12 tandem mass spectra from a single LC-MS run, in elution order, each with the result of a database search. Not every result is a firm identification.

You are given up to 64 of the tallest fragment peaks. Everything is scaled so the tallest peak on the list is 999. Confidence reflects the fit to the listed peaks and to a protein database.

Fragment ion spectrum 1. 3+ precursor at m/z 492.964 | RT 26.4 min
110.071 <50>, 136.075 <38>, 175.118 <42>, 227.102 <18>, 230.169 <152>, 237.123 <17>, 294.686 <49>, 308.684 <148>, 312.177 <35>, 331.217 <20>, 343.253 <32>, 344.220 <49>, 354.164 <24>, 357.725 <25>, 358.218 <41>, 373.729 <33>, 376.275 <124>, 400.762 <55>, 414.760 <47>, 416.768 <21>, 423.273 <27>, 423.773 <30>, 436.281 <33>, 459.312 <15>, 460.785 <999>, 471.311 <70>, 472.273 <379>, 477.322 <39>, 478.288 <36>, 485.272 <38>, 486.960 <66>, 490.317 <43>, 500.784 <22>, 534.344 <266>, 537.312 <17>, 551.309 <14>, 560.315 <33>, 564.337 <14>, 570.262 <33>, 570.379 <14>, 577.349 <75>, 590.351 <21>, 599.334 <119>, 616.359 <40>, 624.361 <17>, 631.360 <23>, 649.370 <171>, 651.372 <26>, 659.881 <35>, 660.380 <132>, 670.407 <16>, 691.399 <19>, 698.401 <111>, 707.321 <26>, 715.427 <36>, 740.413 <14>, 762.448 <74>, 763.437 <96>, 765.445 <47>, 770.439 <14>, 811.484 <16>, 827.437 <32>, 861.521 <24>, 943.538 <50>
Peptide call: [TMT6plex]-RTEVLDGTK[TMT6plex] (0.99)
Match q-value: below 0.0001
Matched peaks: 230.169 cleaved tag | 308.684 b3^2 | 358.218 b4^2 | 376.275 y1 | 414.760 b5^2 | 459.312 y2-H2O | 472.273 b6^2 | 477.322 y2 | 486.960 parent-H2O^3 | 500.784 b7^2 | 534.344 y3 | 551.309 b8^2 | 599.334 b3-NH3 | 616.359 b3 | 631.360 y4-H2O | 649.370 y4 | 698.401 b4-NH3 | 715.427 b4 | 762.448 y5 | 811.484 b5-NH3 | 861.521 y6 | 943.538 b6

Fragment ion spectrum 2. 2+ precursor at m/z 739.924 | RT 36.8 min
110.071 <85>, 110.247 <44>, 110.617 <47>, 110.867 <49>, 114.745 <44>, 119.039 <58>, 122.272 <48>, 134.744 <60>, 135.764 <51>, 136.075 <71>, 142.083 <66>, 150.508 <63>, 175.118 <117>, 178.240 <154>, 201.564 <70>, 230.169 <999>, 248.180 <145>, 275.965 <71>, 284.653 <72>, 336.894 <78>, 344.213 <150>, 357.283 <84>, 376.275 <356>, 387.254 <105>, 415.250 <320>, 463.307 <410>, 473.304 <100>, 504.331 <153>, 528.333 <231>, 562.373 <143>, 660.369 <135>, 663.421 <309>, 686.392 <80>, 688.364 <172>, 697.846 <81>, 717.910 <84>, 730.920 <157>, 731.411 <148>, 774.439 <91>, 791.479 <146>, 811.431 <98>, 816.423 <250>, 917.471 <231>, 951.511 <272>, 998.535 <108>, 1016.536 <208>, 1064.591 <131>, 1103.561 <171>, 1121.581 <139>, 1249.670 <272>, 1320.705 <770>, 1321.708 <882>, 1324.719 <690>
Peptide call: [TMT6plex]-GGALC[Carbamidomethyl]QTVSK[TMT6plex] (0.99)
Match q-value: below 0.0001
Matched peaks: 230.169 cleaved tag | 344.213 b2 | 376.275 y1 | 387.254 a3 | 415.250 b3 | 463.307 y2 | 528.333 b4 | 562.373 y3 | 660.369 a5 | 663.421 y4 | 688.364 b5 | 730.920 parent-H2O^2 | 731.411 parent-NH3^2 | 791.479 y5 | 816.423 b6 | 917.471 b7 | 951.511 y6 | 998.535 b8-H2O | 1016.536 b8 | 1064.591 y7 | 1103.561 b9

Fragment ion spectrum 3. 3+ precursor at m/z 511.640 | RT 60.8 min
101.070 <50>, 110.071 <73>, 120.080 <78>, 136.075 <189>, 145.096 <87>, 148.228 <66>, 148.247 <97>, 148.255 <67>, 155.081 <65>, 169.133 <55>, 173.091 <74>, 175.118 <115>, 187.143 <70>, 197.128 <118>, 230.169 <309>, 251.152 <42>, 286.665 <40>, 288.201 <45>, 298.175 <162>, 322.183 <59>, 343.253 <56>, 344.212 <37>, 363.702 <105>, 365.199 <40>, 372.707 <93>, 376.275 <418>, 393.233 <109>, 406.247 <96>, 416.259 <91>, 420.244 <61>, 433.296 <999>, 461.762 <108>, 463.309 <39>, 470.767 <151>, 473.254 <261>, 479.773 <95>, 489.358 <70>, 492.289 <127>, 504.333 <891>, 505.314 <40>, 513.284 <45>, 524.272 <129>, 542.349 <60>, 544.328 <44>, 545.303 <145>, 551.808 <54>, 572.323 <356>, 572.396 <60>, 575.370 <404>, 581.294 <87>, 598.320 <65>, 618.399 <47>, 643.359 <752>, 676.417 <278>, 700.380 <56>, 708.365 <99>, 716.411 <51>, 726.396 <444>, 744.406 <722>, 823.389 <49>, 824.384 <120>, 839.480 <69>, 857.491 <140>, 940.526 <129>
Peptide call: [TMT6plex]-NEVATLTAAGK[TMT6plex] (0.99)
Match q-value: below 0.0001
Matched peaks: 145.096 internal AT-CO | 155.081 internal AT-H2O | 173.091 internal AT | 230.169 cleaved tag | 344.212 b1 | 376.275 y1 | 433.296 y2 | 473.254 b2 | 504.333 y3 | 544.328 a3 | 572.323 b3 | 575.370 y4 | 643.359 b4 | 676.417 y5 | 716.411 a5 | 726.396 b5-H2O | 744.406 b5 | 839.480 b6-H2O | 857.491 b6 | 940.526 b7-H2O

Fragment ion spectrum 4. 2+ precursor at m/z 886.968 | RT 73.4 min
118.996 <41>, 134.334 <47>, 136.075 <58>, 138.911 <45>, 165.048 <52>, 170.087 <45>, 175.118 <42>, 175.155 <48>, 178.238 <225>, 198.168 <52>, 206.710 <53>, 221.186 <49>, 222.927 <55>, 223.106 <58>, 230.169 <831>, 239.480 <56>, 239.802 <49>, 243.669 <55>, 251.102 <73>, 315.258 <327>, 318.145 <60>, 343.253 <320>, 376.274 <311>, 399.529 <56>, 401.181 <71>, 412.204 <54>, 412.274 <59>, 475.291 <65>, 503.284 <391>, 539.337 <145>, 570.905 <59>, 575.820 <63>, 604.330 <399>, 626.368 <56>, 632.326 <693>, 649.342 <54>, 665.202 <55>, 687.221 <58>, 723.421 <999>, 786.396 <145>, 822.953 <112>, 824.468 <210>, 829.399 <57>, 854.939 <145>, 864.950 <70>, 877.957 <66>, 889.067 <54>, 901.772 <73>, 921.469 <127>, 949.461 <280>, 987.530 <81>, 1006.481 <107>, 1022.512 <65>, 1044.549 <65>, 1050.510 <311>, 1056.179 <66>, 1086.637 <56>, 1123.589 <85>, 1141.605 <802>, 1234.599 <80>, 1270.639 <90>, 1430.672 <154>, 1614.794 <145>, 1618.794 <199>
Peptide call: [TMT6plex]-IC[Carbamidomethyl]EPGYTPSYK[TMT6plex] (0.99)
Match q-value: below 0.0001
Matched peaks: 136.075 imm. Y | 223.106 internal SY-CO | 230.169 cleaved tag | 251.102 internal SY | 315.258 a1 | 318.145 internal PGY | 343.253 b1 | 376.274 y1 | 475.291 a2 | 503.284 b2 | 539.337 y2 | 604.330 a3 | 626.368 y3 | 632.326 b3 | 723.421 y4 | 786.396 b5 | 824.468 y5 | 877.957 parent-H2O^2 | 921.469 a6 | 949.461 b6 | 987.530 y6 | 1022.512 a7 | 1044.549 y7 | 1050.510 b7 | 1123.589 y8-H2O | 1141.605 y8 | 1234.599 b9 | 1270.639 y9 | 1430.672 y10

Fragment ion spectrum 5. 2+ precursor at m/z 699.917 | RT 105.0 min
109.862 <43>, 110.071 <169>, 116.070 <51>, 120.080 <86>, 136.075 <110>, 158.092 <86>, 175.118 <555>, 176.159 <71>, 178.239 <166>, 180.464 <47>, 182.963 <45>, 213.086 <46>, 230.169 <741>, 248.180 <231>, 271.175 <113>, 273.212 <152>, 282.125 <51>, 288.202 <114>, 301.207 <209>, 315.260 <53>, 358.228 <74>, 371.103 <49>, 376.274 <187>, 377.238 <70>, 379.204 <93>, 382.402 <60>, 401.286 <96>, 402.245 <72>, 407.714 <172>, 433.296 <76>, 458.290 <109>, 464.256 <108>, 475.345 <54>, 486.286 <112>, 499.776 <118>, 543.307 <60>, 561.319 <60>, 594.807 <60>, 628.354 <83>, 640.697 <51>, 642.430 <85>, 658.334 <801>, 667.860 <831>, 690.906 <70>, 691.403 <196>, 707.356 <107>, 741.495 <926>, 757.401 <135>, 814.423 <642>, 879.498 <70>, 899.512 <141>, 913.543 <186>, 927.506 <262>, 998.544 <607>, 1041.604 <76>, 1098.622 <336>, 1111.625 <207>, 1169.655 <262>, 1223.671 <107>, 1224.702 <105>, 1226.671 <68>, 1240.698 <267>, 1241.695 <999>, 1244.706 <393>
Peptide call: [TMT6plex]-AGQGDVGLALLR (0.99)
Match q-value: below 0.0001
Matched peaks: 158.092 y1-NH3 | 175.118 y1 | 230.169 cleaved tag | 271.175 y2-NH3 | 273.212 a1 | 288.202 y2 | 301.207 b1 | 358.228 b2 | 401.286 y3 | 458.290 a3 | 486.286 b3 | 543.307 b4 | 642.430 y6 | 658.334 b5 | 690.906 parent-H2O^2 | 691.403 parent-NH3^2 | 741.495 y7 | 757.401 b6 | 814.423 b7 | 899.512 a8 | 913.543 y9 | 927.506 b8 | 998.544 b9 | 1041.604 y10 | 1098.622 y11 | 1111.625 b10 | 1224.702 b11

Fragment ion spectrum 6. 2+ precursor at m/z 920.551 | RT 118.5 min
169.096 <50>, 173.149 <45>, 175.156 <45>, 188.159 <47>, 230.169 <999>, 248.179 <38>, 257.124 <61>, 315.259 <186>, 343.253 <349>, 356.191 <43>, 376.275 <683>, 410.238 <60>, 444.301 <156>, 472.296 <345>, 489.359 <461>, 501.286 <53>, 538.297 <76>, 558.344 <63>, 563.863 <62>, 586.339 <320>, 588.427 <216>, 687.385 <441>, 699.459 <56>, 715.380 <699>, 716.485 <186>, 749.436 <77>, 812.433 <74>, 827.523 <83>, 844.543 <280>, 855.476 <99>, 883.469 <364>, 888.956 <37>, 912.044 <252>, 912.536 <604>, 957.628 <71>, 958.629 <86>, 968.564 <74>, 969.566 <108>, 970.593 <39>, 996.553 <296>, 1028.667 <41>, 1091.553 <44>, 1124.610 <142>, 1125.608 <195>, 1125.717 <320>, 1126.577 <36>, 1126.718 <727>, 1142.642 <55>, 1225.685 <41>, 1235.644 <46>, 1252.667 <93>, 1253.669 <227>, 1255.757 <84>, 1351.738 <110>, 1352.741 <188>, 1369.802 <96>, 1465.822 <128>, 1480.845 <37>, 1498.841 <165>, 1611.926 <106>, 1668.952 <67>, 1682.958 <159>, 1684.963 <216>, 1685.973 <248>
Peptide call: [TMT6plex]-LENEPAIQQVLK[TMT6plex] (0.99)
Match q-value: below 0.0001
Matched peaks: 169.096 internal PA | 230.169 cleaved tag | 257.124 internal QQ | 315.259 a1 | 343.253 b1 | 356.191 internal QQV | 376.275 y1 | 410.238 internal PAIQ | 444.301 a2 | 472.296 b2 | 489.359 y2 | 538.297 internal PAIQQ | 558.344 a3 | 586.339 b3 | 588.427 y3 | 687.385 a4 | 699.459 y4-NH3 | 715.380 b4 | 716.485 y4 | 812.433 b5 | 827.523 y5-NH3 | 844.543 y5 | 855.476 a6 | 883.469 b6 | 912.044 parent-NH3^2 | 957.628 y6 | 958.629 y6 iso1 | 968.564 a7 | 996.553 b7 | 1028.667 y7 | 1124.610 b8 | 1125.608 b8 iso1 | 1125.717 y8 | 1235.644 b9-NH3 | 1252.667 b9 | 1351.738 b10

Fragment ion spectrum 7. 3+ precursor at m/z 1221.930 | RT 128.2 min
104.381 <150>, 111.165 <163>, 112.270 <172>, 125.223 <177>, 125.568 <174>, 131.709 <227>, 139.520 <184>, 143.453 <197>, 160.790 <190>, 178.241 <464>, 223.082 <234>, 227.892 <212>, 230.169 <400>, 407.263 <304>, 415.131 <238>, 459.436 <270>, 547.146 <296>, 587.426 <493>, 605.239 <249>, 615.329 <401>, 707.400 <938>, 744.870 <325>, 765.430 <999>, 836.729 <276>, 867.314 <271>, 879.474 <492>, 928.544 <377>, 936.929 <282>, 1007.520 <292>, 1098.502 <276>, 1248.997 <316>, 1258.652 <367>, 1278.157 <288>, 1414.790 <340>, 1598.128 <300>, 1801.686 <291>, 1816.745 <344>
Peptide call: [TMT6plex]-K[TMT6plex]PEDWDEEM[Oxidation]DGEWEPPVIQNPEYK[TMT6plex] (0.90)
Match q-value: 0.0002
Matched peaks: 230.169 cleaved tag | 407.263 b3^2 | 587.426 b1 | 615.329 b6^2 | 707.400 y10^2 | 765.430 y4 | 879.474 y5 | 928.544 b4 | 1007.520 y6

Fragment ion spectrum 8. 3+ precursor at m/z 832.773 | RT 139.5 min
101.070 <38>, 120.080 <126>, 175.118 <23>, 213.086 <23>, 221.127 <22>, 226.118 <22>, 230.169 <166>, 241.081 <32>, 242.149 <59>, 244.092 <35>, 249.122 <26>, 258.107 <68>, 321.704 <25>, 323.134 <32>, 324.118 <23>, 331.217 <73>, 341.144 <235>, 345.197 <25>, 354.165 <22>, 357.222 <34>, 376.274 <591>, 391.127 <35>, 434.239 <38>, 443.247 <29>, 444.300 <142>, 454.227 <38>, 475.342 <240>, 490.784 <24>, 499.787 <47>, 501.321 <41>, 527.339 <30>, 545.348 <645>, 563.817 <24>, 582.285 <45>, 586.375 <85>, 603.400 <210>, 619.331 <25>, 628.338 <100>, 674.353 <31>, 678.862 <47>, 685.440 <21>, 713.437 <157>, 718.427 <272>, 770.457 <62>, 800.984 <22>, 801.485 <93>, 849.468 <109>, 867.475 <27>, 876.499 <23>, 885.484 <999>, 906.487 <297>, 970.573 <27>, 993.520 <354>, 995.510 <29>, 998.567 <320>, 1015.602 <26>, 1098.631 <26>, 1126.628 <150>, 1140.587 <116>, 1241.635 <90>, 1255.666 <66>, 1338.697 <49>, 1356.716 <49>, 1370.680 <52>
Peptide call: [TMT6plex]-TLTPAGDLQETFSGMDQVK[TMT6plex] (0.99)
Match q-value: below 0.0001
Matched peaks: 101.070 imm. Q | 120.080 imm. F | 221.127 internal TF-CO | 226.118 internal PAG | 230.169 cleaved tag | 242.149 internal LQ | 244.092 internal DQ | 249.122 internal TF | 258.107 internal QE | 331.217 b1 | 341.144 internal PAGD | 376.274 y1 | 391.127 internal SGMD | 444.300 b2 | 454.227 internal PAGDL | 475.342 y2 | 527.339 b3-H2O | 545.348 b3 | 582.285 internal PAGDLQ | 586.375 y3-NH3 | 603.400 y3 | 685.440 a5 | 713.437 b5 | 718.427 y4 | 770.457 b6 | 849.468 y5 | 867.475 b7-H2O | 885.484 b7 | 906.487 y6 | 970.573 a8 | 993.520 y7 | 998.567 b8 | 1098.631 a9 | 1126.628 b9 | 1140.587 y8 | 1241.635 y9 | 1255.666 b10 | 1338.697 b11-H2O | 1356.716 b11 | 1370.680 y10

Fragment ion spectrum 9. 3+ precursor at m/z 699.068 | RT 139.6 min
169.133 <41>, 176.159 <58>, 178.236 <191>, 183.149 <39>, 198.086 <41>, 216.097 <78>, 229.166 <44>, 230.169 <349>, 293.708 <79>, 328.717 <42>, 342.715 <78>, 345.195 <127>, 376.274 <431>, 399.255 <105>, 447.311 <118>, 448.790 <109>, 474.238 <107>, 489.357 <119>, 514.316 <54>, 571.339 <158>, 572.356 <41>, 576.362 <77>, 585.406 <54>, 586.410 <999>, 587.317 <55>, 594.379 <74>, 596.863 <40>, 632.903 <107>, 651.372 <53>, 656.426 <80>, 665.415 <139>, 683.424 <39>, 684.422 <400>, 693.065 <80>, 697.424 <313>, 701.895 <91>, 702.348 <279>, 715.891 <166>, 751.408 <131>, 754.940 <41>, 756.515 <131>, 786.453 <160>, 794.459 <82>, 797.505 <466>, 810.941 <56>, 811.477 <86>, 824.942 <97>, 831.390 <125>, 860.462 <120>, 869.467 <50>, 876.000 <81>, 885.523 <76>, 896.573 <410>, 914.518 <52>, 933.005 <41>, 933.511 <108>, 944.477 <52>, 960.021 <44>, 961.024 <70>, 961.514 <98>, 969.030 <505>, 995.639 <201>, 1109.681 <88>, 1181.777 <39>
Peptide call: [TMT6plex]-DELDELK[TMT6plex]EAFAK[TMT6plex] (0.99)
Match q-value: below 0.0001
Matched peaks: 230.169 cleaved tag | 345.195 b1 | 376.274 y1 | 447.311 y2 | 474.238 b2 | 576.362 y6^2 | 587.317 b3 | 594.379 y3 | 632.903 y7^2 | 651.372 b7^2 | 665.415 y4 | 693.065 parent-H2O^3 | 697.424 y8^2 | 702.348 b4 | 715.891 b8^2 | 751.408 b9^2 | 754.940 y9^2 | 794.459 y5 | 811.477 y10^2 | 824.942 b10^2 | 831.390 b5 | 860.462 b11^2 | 876.000 y11^2 | 944.477 b6

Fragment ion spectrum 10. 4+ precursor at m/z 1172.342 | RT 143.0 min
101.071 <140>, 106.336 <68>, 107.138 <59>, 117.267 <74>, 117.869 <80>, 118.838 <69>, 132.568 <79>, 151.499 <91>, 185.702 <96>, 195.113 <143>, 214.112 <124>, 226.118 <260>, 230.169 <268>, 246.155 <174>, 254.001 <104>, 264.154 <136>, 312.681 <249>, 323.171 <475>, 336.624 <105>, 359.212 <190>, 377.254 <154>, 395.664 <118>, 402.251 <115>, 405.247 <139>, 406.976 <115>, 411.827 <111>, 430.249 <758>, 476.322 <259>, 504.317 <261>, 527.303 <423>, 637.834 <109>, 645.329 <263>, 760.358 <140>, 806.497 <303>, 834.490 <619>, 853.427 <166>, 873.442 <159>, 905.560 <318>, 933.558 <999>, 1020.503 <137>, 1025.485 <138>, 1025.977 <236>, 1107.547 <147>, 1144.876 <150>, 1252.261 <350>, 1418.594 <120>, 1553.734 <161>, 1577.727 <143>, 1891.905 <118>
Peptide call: [TMT6plex]-EAPPPLVPPQPAASPPEEDK[TMT6plex]MPPYDEQTQAFIDAAQEAR (0.90)
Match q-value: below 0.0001
Matched peaks: 101.071 imm. Q | 195.113 internal PP | 226.118 internal PQ | 230.169 cleaved tag | 246.155 y2 | 323.171 y6^2 | 359.212 b1 | 402.251 a2 | 405.247 internal PPPL | 430.249 b2 | 504.317 internal PPPLV | 527.303 b3 | 645.329 y6 | 760.358 y7 | 806.497 a6 | 834.490 b6 | 873.442 y8 | 905.560 a7 | 933.558 b7 | 1020.503 y9 | 1025.485 y18^2

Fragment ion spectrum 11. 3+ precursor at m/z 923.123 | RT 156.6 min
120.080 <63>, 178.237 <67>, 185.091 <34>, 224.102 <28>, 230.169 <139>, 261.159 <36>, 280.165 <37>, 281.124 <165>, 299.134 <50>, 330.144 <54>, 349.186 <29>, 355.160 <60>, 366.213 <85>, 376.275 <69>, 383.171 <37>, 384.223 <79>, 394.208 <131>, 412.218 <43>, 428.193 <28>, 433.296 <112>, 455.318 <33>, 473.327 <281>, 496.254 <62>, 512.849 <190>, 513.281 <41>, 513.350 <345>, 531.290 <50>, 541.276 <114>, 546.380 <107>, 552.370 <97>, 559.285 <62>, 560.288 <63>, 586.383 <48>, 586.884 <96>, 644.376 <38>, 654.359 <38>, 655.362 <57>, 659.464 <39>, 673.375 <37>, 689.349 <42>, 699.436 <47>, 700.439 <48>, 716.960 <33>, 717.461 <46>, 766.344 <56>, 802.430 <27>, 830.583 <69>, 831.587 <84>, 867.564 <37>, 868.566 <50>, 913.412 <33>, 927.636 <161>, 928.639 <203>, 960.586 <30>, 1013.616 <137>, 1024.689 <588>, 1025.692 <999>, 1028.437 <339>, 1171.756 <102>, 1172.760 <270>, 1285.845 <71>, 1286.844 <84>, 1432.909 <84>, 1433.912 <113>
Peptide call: [TMT6plex]-YEEDFDPYSMFTPEQIIGK[TMT6plex] (0.90)
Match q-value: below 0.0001
Matched peaks: 120.080 imm. F | 230.169 cleaved tag | 376.275 y1 | 433.296 y2 | 546.380 y3 | 659.464 y4 | 766.344 b4 | 913.412 b5 | 1013.616 y7 | 1028.437 b6

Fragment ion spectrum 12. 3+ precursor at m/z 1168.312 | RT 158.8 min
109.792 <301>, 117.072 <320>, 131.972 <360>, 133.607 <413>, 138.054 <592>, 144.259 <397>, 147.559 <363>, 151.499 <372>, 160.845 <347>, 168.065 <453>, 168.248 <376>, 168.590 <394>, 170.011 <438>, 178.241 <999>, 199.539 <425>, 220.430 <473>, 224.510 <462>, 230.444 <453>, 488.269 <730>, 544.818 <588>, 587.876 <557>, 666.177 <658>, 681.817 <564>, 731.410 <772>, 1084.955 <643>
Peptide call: [TMT6plex]-TAELSPFIVFIAPTDQGAQTEALQQLQK[TMT6plex] (0.60); else something else (0.40)
Matched peaks: 731.410 b5

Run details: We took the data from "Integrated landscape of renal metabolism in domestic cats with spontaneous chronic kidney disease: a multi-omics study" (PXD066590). Sample: Felis catus. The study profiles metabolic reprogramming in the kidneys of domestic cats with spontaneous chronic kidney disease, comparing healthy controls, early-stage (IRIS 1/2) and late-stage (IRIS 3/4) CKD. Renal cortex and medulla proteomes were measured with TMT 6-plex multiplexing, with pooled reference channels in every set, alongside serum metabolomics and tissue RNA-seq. Conditions of this sample: material: kidney cortex. The digestion used trypsin. The experiment used Orbitrap Fusion Lumos as its mass spectrometer.